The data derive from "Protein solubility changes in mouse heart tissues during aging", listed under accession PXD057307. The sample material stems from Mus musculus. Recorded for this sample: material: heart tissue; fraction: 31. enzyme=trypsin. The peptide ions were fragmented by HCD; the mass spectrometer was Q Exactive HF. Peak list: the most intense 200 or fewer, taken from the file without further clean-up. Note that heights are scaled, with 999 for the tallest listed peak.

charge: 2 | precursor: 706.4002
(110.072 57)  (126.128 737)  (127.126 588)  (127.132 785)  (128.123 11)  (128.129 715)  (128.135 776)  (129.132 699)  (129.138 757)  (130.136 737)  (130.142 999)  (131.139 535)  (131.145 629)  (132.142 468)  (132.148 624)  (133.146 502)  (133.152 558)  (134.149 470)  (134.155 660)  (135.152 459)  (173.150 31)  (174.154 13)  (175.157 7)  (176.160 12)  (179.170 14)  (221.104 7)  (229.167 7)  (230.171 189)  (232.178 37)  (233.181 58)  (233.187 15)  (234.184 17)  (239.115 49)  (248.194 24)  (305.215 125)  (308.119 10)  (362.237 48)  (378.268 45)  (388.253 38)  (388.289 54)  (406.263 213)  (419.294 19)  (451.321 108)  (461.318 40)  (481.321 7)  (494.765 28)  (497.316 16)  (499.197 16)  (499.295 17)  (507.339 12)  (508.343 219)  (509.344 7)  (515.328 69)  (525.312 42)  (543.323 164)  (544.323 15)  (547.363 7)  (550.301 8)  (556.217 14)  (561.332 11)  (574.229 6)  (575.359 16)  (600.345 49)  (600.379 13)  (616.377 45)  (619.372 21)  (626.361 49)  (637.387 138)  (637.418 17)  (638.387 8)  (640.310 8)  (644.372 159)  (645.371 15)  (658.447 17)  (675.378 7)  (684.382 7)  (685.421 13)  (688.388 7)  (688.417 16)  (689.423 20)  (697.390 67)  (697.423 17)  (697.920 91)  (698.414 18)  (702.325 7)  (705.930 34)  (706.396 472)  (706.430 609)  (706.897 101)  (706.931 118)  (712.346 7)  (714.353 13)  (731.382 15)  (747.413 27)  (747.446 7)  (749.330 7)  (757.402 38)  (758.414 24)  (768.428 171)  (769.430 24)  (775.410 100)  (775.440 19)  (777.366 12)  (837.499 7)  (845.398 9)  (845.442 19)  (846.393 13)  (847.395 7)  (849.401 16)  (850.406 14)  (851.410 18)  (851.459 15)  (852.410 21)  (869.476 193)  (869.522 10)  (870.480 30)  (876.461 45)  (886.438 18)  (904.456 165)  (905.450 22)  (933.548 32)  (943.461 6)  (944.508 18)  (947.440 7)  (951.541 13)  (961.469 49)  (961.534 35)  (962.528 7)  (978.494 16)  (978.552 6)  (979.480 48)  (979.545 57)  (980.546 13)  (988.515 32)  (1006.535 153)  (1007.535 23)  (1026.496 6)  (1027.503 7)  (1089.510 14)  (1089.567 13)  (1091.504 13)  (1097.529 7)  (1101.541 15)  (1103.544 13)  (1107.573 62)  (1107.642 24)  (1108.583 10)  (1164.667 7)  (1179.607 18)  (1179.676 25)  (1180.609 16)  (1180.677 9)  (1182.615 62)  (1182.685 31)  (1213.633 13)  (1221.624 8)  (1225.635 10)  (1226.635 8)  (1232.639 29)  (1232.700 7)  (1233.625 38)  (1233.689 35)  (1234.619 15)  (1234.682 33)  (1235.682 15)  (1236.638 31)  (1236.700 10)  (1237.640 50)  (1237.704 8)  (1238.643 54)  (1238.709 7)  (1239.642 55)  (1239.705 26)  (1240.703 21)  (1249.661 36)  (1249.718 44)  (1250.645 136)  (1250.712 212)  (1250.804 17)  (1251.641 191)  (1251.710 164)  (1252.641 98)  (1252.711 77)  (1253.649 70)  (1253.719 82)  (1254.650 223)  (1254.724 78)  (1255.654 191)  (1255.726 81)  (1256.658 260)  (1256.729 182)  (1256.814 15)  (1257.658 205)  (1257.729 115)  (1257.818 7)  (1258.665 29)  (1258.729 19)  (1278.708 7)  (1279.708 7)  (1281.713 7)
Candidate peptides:
* [TMTpro]-THTMEGK[TMTpro]	0.99
Molecular formula: C48[13C]14H104N12[15N]4O18S; Intensity explained: 72%; Bonds covered: 6 of 6; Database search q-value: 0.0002; Neutral mass: 1410.786 Da; Order not shown by the fragments: none
Assigned peaks:
| m/z | ion |
|---|---|
| 451.321 | y1 +K[TMTpro] |
| 508.343 | y2 +G |
| 637.387 | y3 +E |
| 768.428 | y4 +M |
| 869.476 | y5 +T |
| 1006.535 | y6 +H |
| 406.263 | b1 +[TMTpro]-T |
| 543.323 | b2 +H |
| 644.372 | b3 +T |
| 775.410 | b4 +M |
| 904.456 | b5 +E |
| 961.469 | b6 +G |
| 619.372 | y3-H2O |
| 851.459 | y5-H2O |
| 988.515 | y6-H2O |
| 494.765 | y6-H2O^2+ |
| 525.312 | b2-H2O |
| 626.361 | b3-H2O |
| 757.402 | b4-H2O |
| 886.438 | b5-H2O |
| 943.461 | b6-H2O |
| 378.268 | a1 |
| 515.328 | a2 |
| 616.377 | a3 |
| 747.413 | a4 |
| 876.461 | a5 |
| 697.390 | prec-H2O^2+ |
| 706.396 | prec^2+ |
| 499.197 | int(HTME) |
| 110.072 | imm(H) |
| 305.215 | cleaved tag |
| 126.128 | reporter |
| 127.126 | reporter |
| 127.132 | reporter |
| 128.123 | reporter |
| 128.129 | reporter |
| 128.135 | reporter |
| 129.132 | reporter |
| 129.138 | reporter |
| 130.136 | reporter |
| 130.142 | reporter |
| 131.139 | reporter |
| 131.145 | reporter |
| 132.142 | reporter |
| 132.148 | reporter |
| 133.146 | reporter |
| 133.152 | reporter |
| 134.149 | reporter |
| 134.155 | reporter |
| 135.152 | reporter |
| 509.344 | y2 M+1 |
| 544.323 | b2 M+1 |
| 638.387 | y3 M+1 |
| 645.371 | b3 M+1 |
| 706.897 | prec^2+ M+1 |
| 769.430 | y4 M+1 |
| 870.480 | y5 M+1 |
| 1007.535 | y6 M+1 |
Likely co-fragmented peptide: [TMTpro]-RNAESVK[TMTpro] [z=2] - b2 575.359, y3 637.418, b4 775.440, y5 837.499, y6 951.541